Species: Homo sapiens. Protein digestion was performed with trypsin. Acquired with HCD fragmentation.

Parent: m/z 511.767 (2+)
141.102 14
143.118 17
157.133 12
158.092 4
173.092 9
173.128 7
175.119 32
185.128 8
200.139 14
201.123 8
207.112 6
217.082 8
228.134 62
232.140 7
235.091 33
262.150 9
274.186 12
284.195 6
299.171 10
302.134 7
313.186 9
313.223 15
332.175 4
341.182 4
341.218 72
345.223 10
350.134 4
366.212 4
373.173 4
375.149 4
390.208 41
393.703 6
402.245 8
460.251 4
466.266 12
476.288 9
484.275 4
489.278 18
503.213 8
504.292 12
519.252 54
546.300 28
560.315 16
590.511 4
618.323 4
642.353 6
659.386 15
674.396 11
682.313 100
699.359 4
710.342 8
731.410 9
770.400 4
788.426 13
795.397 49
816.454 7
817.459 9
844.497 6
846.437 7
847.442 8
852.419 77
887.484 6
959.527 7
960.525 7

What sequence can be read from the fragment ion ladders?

The 2+ precursor ion, m/z 511.767, has neutral mass 1021.519 Da.

y ions read from the C-terminal end; the starting point is water plus a proton (19.018):
y1 175.119: +156.101 = R
y2 232.140: +57.021 = G
y4 390.208: +158.068 = a gap that could be A + S, or G + T
y5 519.252: +129.044 = E
y6 682.313: +163.061 = Y
y7 795.397: +113.084 = L/I
y8 852.419: +57.022 = G
Gap from the last y ion to MH+: 170.11 = a gap that could be A + V, or G + L/I

b-ion series, N-terminus onward, starting at 1.007 (a proton):
b2 228.134: +227.127 = a gap that could be A + R, or L/I + N, or Q + V
b3 341.218: +113.084 = L/I

Together the steps give {170.11}GLYE{158.068}GR, with each open stretch written as its mass. Leu and Ile weigh the same, so both are written L.

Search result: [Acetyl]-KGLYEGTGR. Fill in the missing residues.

170.11 Da is [Acetyl]-K, whose residues add up to 170.106.
158.068 Da is GT, whose residues add up to 158.069.
The peptide's calculated mass is 1021.519 Da.

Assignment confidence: high
Annotated peaks: y6 = 682.31, y8 = 852.42, b3 = 341.22, b2 = 228.13, y5 = 519.25, y7 = 795.40, y4 = 390.21, y1 = 175.12, a1 = 143.12, a3 = 313.22, a2 = 200.14, y2 = 232.14, y1-NH3 = 158.09, internal YEG = 350.13